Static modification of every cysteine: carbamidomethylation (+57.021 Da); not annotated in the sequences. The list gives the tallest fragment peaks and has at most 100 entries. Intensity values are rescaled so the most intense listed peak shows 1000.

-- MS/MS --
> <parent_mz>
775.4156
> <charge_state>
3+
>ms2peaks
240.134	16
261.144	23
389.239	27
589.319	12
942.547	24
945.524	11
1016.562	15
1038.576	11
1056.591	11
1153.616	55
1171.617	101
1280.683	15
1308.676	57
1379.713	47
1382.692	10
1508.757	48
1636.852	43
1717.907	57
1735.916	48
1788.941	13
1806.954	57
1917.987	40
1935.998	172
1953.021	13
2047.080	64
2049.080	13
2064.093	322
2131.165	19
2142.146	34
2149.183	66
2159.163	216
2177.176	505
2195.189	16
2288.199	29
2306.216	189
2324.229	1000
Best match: REKKAGSGKNDHAEKVAEKLE
Confidence: 99%
Modifications: none; Chemical formula: C97H166N32O34; Calculated mass: 2323.2244 Da; Error: +0.2 ppm; Backbone bonds with an ion: 12 of 20; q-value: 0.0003; Precursor neutral mass: 2323.225 Da
Explained peaks: 261.14 y(2), 389.24 y(3), 589.32 y(5), 945.52 y(8), 1016.56 y(9), 1153.62 y(10), 1382.69 y(12), 942.55 b(9), 1056.59 b(10), 1171.62 b(11), 1308.68 b(12), 1379.71 b(13), 1508.76 b(14), 1636.85 b(15), 1735.92 b(16), 1806.95 b(17), 1936.00 b(18), 2064.09 b(19), 2177.18 b(20), 1038.58 b(10)-H2O, 1717.91 b(16)-H2O, 1788.94 b(17)-H2O, 1917.99 b(18)-H2O, 2047.08 b(19)-NH3, 2159.16 b(20)-H2O, 1280.68 a(12), 2149.18 a(20), 2324.23 prec

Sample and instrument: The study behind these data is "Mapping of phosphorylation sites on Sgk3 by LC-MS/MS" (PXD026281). Organism: Homo sapiens. Affinity- and ion-exchange-purified Sgk3 was reduced, alkylated with iodoacetamide, digested with GluC in urea/ammonium bicarbonate, and desalted on C18 stagetips. Nano-LC on a C18 column with a 60 min gradient, then data-dependent HCD on a Q Exactive HF or HF-X. The sample: strain: HEK 293T cells (expression host); material: purified recombinant Sgk3 protein; extract: GluC digest. Enzyme used for proteolysis: Glu-C. Charge deconvolution was applied to those fragments whose charge was readable.